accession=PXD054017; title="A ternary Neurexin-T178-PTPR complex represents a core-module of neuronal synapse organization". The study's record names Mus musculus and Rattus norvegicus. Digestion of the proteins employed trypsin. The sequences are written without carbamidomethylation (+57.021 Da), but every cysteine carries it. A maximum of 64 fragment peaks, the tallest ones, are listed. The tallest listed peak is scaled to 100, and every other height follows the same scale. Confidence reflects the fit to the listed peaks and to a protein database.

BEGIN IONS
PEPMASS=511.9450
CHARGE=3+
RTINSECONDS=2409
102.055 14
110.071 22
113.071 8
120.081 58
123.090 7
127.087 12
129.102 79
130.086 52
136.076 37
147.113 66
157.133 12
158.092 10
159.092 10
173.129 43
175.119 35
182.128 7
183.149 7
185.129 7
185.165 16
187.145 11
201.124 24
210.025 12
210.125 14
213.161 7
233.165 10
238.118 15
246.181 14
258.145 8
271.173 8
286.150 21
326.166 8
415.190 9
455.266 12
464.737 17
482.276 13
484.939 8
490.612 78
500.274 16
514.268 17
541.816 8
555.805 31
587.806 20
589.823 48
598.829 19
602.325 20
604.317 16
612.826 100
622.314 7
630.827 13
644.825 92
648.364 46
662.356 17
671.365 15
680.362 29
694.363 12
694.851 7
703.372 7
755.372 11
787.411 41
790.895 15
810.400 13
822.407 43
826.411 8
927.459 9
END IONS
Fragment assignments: imm. E at 102.055, imm. F at 120.081, y1-H2O at 129.102, y1-NH3 at 130.086, y1 at 147.113, y2 at 246.181, b2 at 286.150, b5-NH3(2+) at 326.166, b3 at 415.190, b7(2+) at 464.737, y8(2+) at 482.276, precursor-CH4SO(3+) at 490.612, b8(2+) at 514.268, b9(2+) at 587.806, internal PLM[Oxidation]VF at 604.317, b10(2+) at 644.825, y11-H2O(2+) at 680.362, b11(2+) at 694.363
Possible sequences: {"REERPLM[Oxidation]VFNVK": "99%"}
Chemical formula: C67H112N20O19S
Precursor error: -0.1 ppm
Bonds covered: 8 of 11
Observed mass: 1532.813 Da
Order taken from the database: R1-E2, P5-M7